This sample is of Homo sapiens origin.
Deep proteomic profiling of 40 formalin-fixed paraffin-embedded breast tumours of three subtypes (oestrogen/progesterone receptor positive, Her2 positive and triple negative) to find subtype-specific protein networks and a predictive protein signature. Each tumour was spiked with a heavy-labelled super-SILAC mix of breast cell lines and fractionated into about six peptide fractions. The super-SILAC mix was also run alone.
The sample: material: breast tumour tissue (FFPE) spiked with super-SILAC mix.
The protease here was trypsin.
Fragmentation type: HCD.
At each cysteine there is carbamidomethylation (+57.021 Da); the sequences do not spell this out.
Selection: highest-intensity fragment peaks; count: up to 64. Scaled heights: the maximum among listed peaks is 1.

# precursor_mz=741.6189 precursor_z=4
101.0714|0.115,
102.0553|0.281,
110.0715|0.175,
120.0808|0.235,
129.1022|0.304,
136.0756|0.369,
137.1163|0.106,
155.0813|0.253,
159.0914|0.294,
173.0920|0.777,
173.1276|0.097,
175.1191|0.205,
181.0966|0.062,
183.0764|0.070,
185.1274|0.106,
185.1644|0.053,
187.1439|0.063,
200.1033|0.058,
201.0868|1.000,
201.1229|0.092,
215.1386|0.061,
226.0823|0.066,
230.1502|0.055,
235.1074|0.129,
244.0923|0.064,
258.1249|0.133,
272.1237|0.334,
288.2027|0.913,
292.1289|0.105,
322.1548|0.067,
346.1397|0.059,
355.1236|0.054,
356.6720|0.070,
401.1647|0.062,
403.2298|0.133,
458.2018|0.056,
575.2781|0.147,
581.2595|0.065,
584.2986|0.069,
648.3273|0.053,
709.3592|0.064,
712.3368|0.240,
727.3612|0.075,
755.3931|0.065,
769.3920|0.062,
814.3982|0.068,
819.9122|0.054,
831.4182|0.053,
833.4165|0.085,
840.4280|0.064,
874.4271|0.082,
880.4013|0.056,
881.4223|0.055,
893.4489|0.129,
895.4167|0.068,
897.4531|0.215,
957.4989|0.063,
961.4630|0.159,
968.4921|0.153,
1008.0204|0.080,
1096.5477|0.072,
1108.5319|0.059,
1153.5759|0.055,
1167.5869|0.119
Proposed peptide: AEAEAWYQTKFETLQAQAGKHGDDLR 99%
Modified residues: none; Chemical formula: C130H195N37O43; Precursor mass error: +8.6 ppm; Matched intensity: 76%; Source protein: Keratin, type II cytoskeletal 7 (KRT7, P08729); Position in protein: 277-302; Species: Homo sapiens; Precursor neutral mass: 2962.446 Da; Order not fixed by the main ion series: A1-E2, Y7-Q8, T13-L14, G22-D23
Assigned peaks:
y(1)	175.1191
y(2)	288.2027
y(3)	403.2298
y(5)	575.2781
y(6)	712.3368
y(6)²⁺	356.6720
y(7)	840.4280
y(8)	897.4531
y(9)	968.4921
y(10)	1096.5477
y(11)	1167.5869
y(11)²⁺	584.2986
y(12)²⁺	648.3273
y(14)²⁺	755.3931
y(15)²⁺	819.9122
y(16)²⁺	893.4489
y(17)²⁺	957.4989
y(18)²⁺	1008.0204
y(20)²⁺	1153.5759
y(20)³⁺	769.3920
y(21)³⁺	831.4182
b(2)	201.0868
b(3)	272.1237
b(4)	401.1647
b(2)-H2O	183.0764
b(10)-NH3²⁺	581.2595
a(2)	173.0920
int TL-CO	187.1439
int QA	200.1033
int TL	215.1386
int TK	230.1502
int AW	258.1249
int YQ	292.1289
int AEAW	458.2018
imm Q	101.0714
imm E	102.0553
imm H	110.0715
imm F	120.0808
imm Y	136.0756
imm W	159.0914